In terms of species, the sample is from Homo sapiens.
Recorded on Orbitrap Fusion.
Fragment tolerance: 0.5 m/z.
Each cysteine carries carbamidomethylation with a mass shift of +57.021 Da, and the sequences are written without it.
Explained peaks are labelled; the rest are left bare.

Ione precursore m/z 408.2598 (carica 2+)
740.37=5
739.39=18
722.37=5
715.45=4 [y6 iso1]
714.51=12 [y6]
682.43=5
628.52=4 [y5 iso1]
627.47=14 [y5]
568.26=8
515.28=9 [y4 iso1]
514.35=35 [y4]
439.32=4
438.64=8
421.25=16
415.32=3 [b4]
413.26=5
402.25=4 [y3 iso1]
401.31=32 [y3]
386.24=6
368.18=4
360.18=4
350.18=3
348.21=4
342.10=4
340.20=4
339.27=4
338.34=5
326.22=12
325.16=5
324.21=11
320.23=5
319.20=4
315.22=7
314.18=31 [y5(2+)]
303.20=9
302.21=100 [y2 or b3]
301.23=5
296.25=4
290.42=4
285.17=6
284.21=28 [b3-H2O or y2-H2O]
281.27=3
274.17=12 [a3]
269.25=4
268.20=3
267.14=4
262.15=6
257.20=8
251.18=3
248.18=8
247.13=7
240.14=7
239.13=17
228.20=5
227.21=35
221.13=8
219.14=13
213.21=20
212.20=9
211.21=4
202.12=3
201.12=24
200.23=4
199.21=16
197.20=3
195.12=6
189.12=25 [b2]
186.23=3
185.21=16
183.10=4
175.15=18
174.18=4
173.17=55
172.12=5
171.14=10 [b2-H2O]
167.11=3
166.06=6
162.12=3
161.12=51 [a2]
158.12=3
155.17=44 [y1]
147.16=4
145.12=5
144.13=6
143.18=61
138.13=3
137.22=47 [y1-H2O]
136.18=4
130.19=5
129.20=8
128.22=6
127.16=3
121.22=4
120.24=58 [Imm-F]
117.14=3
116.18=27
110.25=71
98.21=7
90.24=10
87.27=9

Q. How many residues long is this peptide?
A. Residue count: 7.

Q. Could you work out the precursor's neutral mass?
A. From (m/z − 1.00728) × 2 we get 814.505 Da.

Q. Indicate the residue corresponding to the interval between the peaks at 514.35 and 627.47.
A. The residue matching the gap of 113.12 is leucine or isoleucine (L/I), residue mass 113.08.

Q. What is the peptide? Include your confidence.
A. TSILVFK[Label:13C(6)15N(2)] (99%)